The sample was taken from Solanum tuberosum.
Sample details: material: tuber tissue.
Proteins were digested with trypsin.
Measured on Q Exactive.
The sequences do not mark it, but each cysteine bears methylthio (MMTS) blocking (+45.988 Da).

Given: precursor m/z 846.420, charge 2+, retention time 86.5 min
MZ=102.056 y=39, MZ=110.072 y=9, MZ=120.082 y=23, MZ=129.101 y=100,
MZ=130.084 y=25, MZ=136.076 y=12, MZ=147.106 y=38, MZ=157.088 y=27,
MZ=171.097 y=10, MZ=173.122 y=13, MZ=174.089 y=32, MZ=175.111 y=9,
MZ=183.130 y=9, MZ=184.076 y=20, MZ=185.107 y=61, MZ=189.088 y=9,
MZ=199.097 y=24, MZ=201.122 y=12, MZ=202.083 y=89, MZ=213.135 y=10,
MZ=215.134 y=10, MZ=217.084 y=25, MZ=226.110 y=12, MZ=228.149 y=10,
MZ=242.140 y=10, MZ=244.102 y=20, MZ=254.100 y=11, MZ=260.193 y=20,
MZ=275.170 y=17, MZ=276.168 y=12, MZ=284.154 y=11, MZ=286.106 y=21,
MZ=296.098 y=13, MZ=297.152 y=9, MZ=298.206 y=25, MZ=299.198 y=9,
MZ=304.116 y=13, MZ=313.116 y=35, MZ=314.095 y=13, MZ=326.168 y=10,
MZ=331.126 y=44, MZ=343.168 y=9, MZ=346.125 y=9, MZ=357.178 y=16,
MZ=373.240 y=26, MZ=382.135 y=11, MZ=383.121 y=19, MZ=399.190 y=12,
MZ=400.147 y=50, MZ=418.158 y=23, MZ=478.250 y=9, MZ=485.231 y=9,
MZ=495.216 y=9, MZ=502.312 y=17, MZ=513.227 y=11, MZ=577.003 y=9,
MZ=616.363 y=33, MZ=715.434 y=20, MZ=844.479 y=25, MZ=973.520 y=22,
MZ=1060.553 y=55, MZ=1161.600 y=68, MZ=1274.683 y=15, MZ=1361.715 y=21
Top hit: NSESLTSEEVNELLK, 0.99
PTMs: none
Chemical formula: C70H118N18O30
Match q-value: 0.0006
Measured neutral mass: 1690.825 Da
Stretches of unproven order: N1-S2, N11-L13, L14-K15
Annotated peaks:
102.056,imm(E)
129.101,y1-H2O
174.089,a2
189.088,internal TS
201.122,internal SL
202.083,b2
217.084,internal SE
260.193,y2
286.106,internal SES-H2O
304.116,internal SES
313.116,b3-H2O
314.095,b3-NH3
331.126,b3
346.125,internal SEE
357.178,internal NEL
400.147,b4-H2O
418.158,b4
513.227,b5-H2O
616.363,y5
715.434,y6
844.479,y7
973.520,y8
1060.553,y9
1161.600,y10
1274.683,y11
1361.715,y12